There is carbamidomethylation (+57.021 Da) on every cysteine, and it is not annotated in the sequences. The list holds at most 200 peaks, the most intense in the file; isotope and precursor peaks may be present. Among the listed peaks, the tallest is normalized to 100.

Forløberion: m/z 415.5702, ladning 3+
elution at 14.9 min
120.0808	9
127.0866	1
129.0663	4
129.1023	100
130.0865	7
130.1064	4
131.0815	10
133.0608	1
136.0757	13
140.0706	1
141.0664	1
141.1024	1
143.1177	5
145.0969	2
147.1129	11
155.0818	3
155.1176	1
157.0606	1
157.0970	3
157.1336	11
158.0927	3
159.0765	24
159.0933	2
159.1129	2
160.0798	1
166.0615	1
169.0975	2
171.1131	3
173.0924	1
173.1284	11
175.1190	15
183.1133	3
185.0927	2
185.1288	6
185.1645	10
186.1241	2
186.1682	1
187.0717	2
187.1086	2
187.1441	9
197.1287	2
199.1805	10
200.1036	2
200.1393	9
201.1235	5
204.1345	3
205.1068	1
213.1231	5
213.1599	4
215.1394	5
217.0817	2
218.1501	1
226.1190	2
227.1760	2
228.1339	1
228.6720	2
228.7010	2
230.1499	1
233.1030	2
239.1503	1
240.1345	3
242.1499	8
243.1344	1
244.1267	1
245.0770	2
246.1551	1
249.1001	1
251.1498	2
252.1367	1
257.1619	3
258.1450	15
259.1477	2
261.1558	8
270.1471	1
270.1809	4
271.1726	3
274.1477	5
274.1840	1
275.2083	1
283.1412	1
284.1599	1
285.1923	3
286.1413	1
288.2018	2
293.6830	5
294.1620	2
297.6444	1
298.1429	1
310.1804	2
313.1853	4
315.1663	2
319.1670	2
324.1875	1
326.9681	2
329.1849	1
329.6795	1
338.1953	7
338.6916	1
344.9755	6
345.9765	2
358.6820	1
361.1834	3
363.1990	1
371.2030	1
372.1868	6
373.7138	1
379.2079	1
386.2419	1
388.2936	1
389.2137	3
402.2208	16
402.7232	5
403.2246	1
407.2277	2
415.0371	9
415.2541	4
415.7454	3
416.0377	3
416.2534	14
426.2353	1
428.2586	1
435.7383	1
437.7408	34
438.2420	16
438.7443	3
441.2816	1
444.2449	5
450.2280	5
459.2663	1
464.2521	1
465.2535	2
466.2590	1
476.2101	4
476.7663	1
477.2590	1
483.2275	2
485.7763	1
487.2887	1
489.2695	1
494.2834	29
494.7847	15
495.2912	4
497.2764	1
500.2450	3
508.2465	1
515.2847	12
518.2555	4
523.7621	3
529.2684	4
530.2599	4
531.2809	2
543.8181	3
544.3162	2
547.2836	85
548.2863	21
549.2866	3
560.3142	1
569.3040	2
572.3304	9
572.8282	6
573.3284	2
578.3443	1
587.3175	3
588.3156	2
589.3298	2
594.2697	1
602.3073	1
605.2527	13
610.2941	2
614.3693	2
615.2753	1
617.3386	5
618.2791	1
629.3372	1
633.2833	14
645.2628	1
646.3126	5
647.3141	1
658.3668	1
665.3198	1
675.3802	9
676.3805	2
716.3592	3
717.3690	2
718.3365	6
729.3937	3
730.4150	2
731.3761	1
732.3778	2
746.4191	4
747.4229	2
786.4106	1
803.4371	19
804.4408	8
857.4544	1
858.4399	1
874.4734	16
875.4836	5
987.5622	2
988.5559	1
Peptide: TGVLAGAKPSTSR
Probability: 99%
Modifications: none
Calculated mass: 1243.6884 Da
Precursor mass error: +0.3 ppm
Backbone bonds with an ion: 11 of 12
Termini: one end was not made by the enzyme
Order not shown by the fragments: T11-S12
Labelled peaks: 129.07 AG internal | 129.10 GV-28 internal | 130.11 GV-28 internal isotope | 131.08 a2 | 141.07 b2-18 | 157.10 GV internal | 157.13 LA-28 internal | 158.09 y1-17 | 159.08 b2 | 160.08 b2 isotope | 175.12 y1 | 185.09 PS internal | 185.13 LA internal | 185.16 VL-28 internal | 186.17 VL-28 internal isotope | 200.10 AGA internal | 200.14 AK internal | 213.16 VL internal | 230.15 a3 | 240.13 b3-18 | 242.15 LAG internal | 257.16 GAK internal | 258.15 b3 | 259.15 b3 isotope | 270.18 GVL internal | 274.15 y5(2+) | 286.14 PST internal | 313.19 KPS internal | 329.18 y6-18(2+) | 329.68 y6-17(2+) | 338.20 y6(2+) | 363.20 y3 | 373.71 y7(2+) | 402.22 y8(2+) | 402.72 y8(2+) isotope | 403.22 y8(2+) 2nd isotope | 437.74 y9(2+) | 438.24 y9(2+) isotope | 438.74 y9(2+) 2nd isotope | 450.23 y4 | 494.28 y10(2+) | 494.78 y10(2+) isotope | 495.29 y10(2+) 2nd isotope | 529.27 y5-18 | 530.26 y5-17 | 543.82 y11(2+) | 544.32 y11(2+) isotope | 547.28 y5 | 548.29 y5 isotope | 549.29 y5 2nd isotope | 572.33 y12(2+) | 572.83 y12(2+) isotope | 573.33 y12(2+) 2nd isotope | 675.38 y6 | 676.38 y6 isotope | 729.39 y7-17 | 746.42 y7 | 747.42 y7 isotope | 786.41 y8-17 | 803.44 y8 | 804.44 y8 isotope | 857.45 y9-17 | 874.47 y9 | 875.48 y9 isotope | 987.56 y10

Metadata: Protease: trypsin. Mass spectrometer: Q Exactive HF. Fragmentation method: HCD.